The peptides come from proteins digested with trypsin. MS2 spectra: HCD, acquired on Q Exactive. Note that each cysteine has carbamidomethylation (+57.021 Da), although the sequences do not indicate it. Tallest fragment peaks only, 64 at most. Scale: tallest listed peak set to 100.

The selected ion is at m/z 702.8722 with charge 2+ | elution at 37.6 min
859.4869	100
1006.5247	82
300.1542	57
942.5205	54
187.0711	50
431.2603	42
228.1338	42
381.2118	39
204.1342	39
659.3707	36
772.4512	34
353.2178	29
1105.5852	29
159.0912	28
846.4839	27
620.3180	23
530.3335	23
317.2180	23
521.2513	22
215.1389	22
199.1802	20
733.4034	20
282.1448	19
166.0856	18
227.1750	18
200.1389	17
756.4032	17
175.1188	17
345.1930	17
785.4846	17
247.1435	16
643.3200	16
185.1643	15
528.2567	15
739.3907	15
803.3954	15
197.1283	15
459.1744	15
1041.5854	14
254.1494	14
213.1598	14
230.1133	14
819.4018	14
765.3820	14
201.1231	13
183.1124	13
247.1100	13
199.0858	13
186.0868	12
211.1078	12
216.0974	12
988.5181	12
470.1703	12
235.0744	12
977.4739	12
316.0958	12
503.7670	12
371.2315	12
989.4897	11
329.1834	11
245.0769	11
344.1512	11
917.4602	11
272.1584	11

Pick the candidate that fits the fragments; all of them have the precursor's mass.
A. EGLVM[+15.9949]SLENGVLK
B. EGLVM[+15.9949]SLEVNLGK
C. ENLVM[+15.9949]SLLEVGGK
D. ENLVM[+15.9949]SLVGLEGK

Answer: B
Count of matched b and y ions: 9 for A, 12 for B, 2 for C and 2 for D.

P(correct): 0.99
Fragment annotation:
mz,ion
183.11,internal SL-H2O
185.16,internal LV-CO
187.07,b2
200.14,internal NL-CO
201.12,internal SL
204.13,y2
213.16,internal LV
228.13,internal NL
235.07,internal M[+15.9949]S
247.11,internal VM[+15.9949]
272.16,a3
282.14,b3-H2O
300.15,b3
317.22,y3
381.21,b4-H2O
431.26,y4
503.77,y9++
530.33,y5
659.37,y6
772.45,y7
859.49,y8
942.52,y9-CH4SO
988.52,y9-H2O
989.49,y9-NH3
1006.52,y9
1041.59,y10-CH4SO
1105.59,y10